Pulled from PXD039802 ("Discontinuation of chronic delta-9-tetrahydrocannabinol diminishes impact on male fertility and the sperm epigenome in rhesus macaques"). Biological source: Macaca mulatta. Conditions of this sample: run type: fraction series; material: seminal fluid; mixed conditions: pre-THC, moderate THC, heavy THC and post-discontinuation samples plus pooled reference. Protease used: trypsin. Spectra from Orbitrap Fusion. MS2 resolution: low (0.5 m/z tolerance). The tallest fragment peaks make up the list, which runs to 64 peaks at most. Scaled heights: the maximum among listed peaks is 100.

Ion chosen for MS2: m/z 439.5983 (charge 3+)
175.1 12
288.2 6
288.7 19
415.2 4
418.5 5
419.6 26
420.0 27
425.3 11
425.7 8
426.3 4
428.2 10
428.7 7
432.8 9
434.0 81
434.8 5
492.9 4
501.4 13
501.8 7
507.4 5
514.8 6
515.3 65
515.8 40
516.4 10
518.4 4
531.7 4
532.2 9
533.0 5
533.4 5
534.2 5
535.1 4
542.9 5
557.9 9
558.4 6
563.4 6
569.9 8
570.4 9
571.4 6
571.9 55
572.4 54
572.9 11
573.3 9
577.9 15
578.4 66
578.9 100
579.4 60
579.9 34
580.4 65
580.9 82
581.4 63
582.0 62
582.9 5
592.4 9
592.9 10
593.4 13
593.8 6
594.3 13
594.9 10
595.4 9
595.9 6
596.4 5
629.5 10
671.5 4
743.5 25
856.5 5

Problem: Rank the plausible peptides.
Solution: (tmtpro)-RGQVFHLR (confidence 98%)

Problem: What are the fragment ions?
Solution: 175.1 is y1 +R, 288.2 is y2 +L, 425.3 is y3 +H, 572.4 is y4 +F, 671.5 is y5 +V, 856.5 is y7 +GQ, 428.7 is y7++, 518.4 is b2 +(tmtpro)-RG, 515.3 is b6++, 571.9 is b7++ +L, 501.4 is b2-NH3, 629.5 is b3-NH3, 434.0 is parent-H2O+++

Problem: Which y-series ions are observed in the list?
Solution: y1, y2, y3, y4, y5 and y7.